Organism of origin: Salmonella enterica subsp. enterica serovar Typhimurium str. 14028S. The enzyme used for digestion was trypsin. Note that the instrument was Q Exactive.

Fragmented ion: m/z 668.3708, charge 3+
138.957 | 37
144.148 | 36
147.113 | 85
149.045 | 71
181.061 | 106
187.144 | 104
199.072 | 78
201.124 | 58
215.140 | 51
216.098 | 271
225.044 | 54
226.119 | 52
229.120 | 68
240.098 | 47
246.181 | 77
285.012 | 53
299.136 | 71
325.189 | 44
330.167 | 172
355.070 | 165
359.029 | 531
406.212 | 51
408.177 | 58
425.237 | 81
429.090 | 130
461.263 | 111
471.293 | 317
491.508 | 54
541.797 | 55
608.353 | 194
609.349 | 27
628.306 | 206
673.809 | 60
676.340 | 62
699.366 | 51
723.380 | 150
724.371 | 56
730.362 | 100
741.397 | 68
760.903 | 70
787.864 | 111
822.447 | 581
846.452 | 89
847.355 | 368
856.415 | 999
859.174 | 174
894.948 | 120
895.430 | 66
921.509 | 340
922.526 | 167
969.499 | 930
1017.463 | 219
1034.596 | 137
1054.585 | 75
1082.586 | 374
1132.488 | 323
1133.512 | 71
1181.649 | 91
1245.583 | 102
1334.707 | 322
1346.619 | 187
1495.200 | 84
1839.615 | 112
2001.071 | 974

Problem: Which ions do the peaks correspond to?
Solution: 147.113 -> y1, 201.124 -> int(LD-28), 226.119 -> int(PQ), 229.120 -> int(LD), 246.181 -> y2, 325.189 -> int(PQV), 461.263 -> y8^2+, 471.293 -> y4, 541.797 -> b9^2+, 608.353 -> y5, 628.306 -> b5, 723.380 -> y6, 724.371 -> b6-17, 741.397 -> b6, 822.447 -> y7, 856.415 -> b7, 921.509 -> y8, 969.499 -> b8, 1034.596 -> y9, 1054.585 -> a9, 1082.586 -> b9, 1181.649 -> b10

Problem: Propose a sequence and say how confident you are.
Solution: RQLDDLDLIVVDHPQVK, probability 0.99
Probably co-isolated: SQTIDLTLDGLSC(+57.02)GHC(+57.02)VK, 3+, precursor 668.66. Ions: 216.098 -> b2, 406.212 -> y3, 847.355 -> y7, 1017.463 -> y9, 1132.488 -> y10, 1346.619 -> y12